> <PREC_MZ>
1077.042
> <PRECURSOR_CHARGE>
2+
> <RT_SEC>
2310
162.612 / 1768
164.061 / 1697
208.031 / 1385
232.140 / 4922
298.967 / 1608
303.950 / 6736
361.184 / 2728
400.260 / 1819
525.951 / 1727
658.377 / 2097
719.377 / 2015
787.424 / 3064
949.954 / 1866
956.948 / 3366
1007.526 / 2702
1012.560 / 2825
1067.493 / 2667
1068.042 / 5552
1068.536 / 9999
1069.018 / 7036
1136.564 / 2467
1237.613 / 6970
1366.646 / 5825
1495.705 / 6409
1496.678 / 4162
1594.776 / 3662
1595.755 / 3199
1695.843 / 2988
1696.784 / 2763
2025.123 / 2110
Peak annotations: 232.140 [y_2+], 361.184 [y_3+], 1007.526 [y_9+], 1136.564 [y_10+], 1237.613 [y_11+], 1366.646 [y_12+], 1495.705 [y_13+], 1594.776 [y_14+], 1695.843 [y_15+], 658.377 [b_6+], 787.424 [b_7+], 1068.042 [precursor-H2O++], 1068.536 [precursor-NH3++]
Candidate peptides: {"KLSETVEETEGNSFKLEGR": 0.99}
Mods: none; Monoisotopic mass: 2152.0648 Da; Protein match: Titin (Ttn, A2ASS6); Residues: 9142-9160; Organism: Mus musculus; Order not fixed by the main ion series: K1-E4, G11-L16, G18-R19

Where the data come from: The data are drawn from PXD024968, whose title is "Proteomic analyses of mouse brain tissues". The sample was prepared from Mus musculus. Proteolytic enzyme: trypsin. For these measurements the instrument was Q Exactive HF and fragmentation was done by HCD.